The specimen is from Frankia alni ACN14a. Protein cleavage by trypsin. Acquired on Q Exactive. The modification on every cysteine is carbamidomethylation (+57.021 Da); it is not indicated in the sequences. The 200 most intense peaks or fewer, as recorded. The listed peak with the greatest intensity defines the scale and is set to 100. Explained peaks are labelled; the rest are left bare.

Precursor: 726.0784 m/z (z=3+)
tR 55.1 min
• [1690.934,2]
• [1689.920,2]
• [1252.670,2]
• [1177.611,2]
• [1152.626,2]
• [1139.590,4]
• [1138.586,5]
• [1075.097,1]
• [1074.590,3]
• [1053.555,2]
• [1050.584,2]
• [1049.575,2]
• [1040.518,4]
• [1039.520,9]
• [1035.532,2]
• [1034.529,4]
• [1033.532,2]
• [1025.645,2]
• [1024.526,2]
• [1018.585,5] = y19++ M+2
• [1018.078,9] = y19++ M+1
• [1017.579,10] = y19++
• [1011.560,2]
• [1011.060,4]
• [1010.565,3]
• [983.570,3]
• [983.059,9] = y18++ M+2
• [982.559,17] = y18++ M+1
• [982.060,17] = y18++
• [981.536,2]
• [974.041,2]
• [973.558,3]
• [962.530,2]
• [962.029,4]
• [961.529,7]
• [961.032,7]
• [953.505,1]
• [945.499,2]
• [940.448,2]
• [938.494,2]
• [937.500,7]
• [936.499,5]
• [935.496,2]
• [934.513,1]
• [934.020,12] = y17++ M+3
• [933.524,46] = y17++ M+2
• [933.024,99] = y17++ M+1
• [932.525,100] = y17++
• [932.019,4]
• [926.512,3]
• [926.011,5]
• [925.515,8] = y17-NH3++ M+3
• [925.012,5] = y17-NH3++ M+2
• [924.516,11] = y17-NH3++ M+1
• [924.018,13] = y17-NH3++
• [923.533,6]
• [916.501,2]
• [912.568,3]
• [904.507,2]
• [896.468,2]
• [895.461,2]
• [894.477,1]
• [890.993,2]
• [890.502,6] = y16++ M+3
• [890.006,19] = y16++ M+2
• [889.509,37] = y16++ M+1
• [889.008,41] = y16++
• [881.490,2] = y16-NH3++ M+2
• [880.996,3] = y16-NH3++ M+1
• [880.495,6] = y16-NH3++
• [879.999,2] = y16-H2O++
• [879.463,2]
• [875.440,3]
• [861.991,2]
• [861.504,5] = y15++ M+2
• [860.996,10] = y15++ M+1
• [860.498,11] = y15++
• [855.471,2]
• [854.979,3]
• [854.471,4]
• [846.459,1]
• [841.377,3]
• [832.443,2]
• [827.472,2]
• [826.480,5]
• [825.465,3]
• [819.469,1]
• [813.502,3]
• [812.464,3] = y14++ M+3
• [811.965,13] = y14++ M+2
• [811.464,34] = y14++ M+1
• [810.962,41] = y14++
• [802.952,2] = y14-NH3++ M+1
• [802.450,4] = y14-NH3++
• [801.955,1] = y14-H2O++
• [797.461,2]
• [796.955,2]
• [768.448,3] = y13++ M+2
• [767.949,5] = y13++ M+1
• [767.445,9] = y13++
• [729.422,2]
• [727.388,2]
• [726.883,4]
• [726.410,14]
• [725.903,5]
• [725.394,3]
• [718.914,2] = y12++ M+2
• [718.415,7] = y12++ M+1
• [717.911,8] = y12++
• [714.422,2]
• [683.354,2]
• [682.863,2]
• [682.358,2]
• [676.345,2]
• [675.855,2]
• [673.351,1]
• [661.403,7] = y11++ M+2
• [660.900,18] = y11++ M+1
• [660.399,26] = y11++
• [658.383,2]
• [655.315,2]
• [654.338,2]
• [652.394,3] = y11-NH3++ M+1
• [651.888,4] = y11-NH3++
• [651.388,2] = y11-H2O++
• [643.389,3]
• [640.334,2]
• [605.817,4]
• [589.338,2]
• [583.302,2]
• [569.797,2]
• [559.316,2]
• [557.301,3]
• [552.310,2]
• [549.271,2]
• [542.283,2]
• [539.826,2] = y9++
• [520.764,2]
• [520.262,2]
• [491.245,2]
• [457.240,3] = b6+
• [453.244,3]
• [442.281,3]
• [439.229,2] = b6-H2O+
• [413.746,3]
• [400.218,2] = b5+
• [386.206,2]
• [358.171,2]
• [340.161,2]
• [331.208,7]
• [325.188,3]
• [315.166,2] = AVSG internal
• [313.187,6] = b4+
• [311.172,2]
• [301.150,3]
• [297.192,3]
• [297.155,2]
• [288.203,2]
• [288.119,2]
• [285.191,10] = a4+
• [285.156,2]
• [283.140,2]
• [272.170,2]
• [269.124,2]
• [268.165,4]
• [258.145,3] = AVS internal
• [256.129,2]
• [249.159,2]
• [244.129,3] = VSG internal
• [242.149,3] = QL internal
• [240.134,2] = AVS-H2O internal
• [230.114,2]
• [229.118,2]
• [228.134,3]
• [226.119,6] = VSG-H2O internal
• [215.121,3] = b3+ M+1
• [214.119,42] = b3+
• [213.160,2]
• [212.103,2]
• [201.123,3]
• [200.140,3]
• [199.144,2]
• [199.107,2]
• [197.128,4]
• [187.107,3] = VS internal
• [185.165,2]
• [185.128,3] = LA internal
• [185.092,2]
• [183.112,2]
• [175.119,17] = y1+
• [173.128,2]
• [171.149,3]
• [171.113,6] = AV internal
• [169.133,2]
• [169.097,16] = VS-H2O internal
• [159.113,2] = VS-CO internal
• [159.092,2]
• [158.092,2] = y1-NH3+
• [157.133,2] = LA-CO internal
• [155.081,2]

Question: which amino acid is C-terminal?
R, that is, arginine.

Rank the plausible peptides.
AAAVSGVSVDQLHELLAAIRR (confident)

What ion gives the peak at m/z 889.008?
At m/z 889.008: y16++, corresponding to the last 16 residues (GVSVDQLHELLAAIRR), charge 2+.